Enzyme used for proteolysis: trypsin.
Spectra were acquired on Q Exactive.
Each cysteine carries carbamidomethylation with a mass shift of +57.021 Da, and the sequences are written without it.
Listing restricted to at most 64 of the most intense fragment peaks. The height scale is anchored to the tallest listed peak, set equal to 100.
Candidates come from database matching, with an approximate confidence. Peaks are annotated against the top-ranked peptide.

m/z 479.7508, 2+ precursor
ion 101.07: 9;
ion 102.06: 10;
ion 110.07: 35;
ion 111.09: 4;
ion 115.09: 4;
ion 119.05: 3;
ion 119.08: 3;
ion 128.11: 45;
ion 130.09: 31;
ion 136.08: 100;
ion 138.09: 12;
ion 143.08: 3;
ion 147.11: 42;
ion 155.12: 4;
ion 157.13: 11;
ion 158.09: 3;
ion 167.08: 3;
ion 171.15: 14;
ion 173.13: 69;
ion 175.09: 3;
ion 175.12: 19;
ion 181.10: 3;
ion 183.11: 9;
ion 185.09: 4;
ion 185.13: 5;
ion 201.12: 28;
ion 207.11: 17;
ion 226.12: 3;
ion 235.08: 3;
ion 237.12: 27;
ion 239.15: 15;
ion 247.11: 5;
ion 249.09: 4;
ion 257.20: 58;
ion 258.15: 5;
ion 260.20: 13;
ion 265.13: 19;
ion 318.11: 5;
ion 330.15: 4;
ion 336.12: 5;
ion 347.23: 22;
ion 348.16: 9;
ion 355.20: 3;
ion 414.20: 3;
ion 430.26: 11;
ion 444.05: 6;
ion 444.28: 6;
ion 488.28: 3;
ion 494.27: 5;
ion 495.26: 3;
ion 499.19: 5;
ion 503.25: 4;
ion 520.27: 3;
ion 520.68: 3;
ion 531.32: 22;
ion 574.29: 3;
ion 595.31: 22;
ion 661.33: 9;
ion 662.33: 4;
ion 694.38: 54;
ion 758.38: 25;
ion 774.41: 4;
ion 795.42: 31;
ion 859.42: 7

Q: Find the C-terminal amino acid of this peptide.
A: It is lysine (K).

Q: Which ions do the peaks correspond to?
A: y1-NH3 130.09; imm. Y 136.08; y1 147.11; a2 173.13; b2-H2O 183.11; b2 201.12; internal M(ox)S 235.08; internal TM(ox) 249.09; y2 260.20; internal TM(ox)S-H2O 318.11; internal M(ox)SI-H2O 330.15; internal TM(ox)S 336.12; y3 347.23; internal M(ox)SI 348.16; y4-CH4SO 430.26; y4 494.27; internal YTM(ox)S 499.19; y5-CH4SO 531.32; y5 595.31; y6-CH4SO 694.38; y6 758.38; y7 859.42

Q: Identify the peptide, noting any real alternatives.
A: VTYTM(ox)SIK
Assignment confidence: 99%

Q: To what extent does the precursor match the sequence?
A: Referenced to the computed m/z of 479.7493, the error is +3.1 ppm.

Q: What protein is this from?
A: Lipoprotein (HMPREF9195_01444, A0AA87NQL0, Treponema medium), residues 513 to 520.

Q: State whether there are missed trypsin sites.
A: No site was missed.

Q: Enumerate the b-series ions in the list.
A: b2.